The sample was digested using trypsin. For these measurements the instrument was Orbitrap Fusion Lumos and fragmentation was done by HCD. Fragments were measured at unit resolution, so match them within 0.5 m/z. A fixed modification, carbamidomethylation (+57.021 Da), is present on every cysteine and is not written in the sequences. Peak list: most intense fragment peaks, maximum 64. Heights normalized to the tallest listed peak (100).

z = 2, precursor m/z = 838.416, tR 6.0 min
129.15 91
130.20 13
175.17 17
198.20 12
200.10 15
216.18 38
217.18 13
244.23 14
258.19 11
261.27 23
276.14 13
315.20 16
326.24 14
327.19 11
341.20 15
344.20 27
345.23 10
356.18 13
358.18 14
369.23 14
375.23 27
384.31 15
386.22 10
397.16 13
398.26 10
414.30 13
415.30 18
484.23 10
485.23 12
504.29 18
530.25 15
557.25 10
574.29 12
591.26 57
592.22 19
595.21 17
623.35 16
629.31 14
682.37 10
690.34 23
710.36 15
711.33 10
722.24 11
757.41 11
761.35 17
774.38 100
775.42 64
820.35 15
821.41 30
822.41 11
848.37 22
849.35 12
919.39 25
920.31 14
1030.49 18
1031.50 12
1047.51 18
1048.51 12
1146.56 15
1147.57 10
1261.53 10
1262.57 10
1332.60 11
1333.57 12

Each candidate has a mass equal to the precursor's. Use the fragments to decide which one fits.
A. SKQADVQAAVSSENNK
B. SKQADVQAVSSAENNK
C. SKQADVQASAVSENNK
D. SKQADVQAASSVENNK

Option C. In terms of matched b and y ions, the counts are 18 for A, 17 for B, 20 for C and 18 for D.

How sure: 0.99
Marked peaks:
261.27 y2
375.23 y3
504.29 y4
591.26 y5
690.34 y6
761.35 y7
848.37 y8
919.39 y9
1047.51 y10
1146.56 y11
1261.53 y12
1332.60 y13
216.18 b2
344.20 b3
415.30 b4
530.25 b5
629.31 b6
757.41 b7
129.15 y1-H2O
358.18 y3-NH3
1030.49 y10-NH3
198.20 b2-H2O
326.24 b3-H2O
397.16 b4-H2O
574.29 y5-NH3 or y11(2+)
592.22 y5 isotope
849.35 y8 isotope
920.31 y9 isotope
1031.50 y10-NH3 isotope
1048.51 y10 isotope
1147.57 y11 isotope
1262.57 y12 isotope